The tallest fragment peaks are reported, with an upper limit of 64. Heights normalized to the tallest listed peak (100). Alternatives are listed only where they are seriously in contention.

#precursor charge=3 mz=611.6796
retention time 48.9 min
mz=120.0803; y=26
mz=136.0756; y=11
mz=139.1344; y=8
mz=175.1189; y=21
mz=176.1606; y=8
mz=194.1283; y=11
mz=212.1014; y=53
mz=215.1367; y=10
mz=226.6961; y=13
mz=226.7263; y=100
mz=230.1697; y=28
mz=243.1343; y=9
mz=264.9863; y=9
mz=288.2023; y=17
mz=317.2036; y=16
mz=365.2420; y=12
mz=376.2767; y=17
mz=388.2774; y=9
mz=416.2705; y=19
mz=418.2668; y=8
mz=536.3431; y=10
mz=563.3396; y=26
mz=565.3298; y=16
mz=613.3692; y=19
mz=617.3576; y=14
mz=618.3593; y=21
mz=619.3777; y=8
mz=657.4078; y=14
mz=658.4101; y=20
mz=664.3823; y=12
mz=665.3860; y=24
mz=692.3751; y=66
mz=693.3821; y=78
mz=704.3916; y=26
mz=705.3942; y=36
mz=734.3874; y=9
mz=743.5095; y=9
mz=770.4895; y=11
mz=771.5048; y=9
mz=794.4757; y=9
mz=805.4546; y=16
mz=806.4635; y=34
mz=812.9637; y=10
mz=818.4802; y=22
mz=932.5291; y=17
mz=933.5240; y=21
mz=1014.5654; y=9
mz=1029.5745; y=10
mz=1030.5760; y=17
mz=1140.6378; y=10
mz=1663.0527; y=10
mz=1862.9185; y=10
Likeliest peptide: [+229.1629]-SVFELPNLSSLEIR, probability 99%
Modified residues: a TMT 6/10/11-plex tag on the N-terminus; Formula: C80[13C]4H138N19[15N]O25; Precursor mass error: -4.2 ppm; Explained intensity: 29%; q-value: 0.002; Measured neutral mass: 1832.017 Da
What each peak is:
120.0803	imm(F)
175.1189	y1
230.1697	intact tag
288.2023	y2
317.2036	b1
388.2774	a2
416.2705	b2
563.3396	b3
617.3576	y5
664.3823	a4
692.3751	b4
704.3916	y6
805.4546	b5

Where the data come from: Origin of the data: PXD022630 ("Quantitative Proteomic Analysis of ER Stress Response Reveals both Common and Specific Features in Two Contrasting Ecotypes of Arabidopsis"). Biological source: Arabidopsis thaliana. Protease for the digest: trypsin. Spectra were acquired by HCD fragmentation; the instrument was Q Exactive.